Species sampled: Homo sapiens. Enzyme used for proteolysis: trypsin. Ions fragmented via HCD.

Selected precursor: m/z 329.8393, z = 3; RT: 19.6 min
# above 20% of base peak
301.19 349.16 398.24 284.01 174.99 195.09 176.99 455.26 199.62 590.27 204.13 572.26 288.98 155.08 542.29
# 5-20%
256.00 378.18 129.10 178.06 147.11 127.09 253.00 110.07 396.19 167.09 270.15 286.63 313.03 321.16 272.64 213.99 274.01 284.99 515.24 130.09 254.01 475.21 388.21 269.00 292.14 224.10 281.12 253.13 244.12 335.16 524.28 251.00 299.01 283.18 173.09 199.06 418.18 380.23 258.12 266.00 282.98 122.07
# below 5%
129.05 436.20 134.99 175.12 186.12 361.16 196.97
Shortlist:
  GHPGPSGPPGK (0.99)
PTMs: none
Monoisotopic mass: 986.4934 Da
Precursor mass error: +2.7 ppm
Intensity explained: 59%
Bonds covered: 9 of 10
Protein's organism: Homo sapiens
Order not fixed by the main ion series: G1-H2
Peak identities:
* 110.07 = immonium H
* 127.09 = internal PG-CO
* 129.10 = y1-H2O
* 130.09 = y1-NH3
* 147.11 = y1
* 155.08 = internal PG
* 167.09 = a2
* 186.12 = y2-H2O
* 195.09 = b2
* 199.62 = y4 2+
* 204.13 = y2
* 258.12 = b6-H2O 2+
* 283.18 = y3-H2O
* 286.63 = b7-H2O 2+
* 292.14 = b3
* 301.19 = y3
* 335.16 = b8-H2O 2+
* 349.16 = b4
* 380.23 = y4-H2O
* 388.21 = y9-H2O 2+
* 396.19 = internal PGPSG
* 398.24 = y4
* 455.26 = y5
* 515.24 = b6-H2O
* 524.28 = y6-H2O
* 542.29 = y6
* 572.26 = b7-H2O
* 590.27 = b7